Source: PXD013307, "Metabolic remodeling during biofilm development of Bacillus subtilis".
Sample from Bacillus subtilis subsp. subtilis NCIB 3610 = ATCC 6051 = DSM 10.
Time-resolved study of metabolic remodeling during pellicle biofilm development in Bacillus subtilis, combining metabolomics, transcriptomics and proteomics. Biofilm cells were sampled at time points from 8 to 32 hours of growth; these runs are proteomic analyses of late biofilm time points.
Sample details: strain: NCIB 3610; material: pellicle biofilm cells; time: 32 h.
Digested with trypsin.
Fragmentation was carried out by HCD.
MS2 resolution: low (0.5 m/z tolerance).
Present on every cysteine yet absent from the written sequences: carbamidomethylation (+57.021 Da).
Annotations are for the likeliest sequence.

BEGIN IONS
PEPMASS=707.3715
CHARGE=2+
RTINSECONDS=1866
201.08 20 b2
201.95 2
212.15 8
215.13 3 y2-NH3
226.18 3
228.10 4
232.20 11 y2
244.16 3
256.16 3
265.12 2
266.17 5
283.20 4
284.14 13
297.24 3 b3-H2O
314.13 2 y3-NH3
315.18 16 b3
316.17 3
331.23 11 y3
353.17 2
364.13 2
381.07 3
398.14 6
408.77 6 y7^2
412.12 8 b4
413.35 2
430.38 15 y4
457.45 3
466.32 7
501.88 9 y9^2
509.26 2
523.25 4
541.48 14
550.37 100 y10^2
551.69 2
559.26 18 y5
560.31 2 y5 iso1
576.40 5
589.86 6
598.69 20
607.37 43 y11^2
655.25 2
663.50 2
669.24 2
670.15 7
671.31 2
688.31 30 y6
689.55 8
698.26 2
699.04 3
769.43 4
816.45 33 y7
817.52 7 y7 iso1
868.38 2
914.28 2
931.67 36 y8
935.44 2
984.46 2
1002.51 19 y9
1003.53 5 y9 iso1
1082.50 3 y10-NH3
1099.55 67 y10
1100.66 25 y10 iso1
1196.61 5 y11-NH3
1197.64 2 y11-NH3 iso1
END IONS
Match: SINPADKEEVVGR
Probability correct: 0.99
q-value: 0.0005
From protein: 1-pyrroline-5-carboxylate dehydrogenase 2 (putC, P94391)
Location: 54-66
Precursor neutral mass: 1412.728 Da
Residues the ladder does not order: S1-I2, G12-R13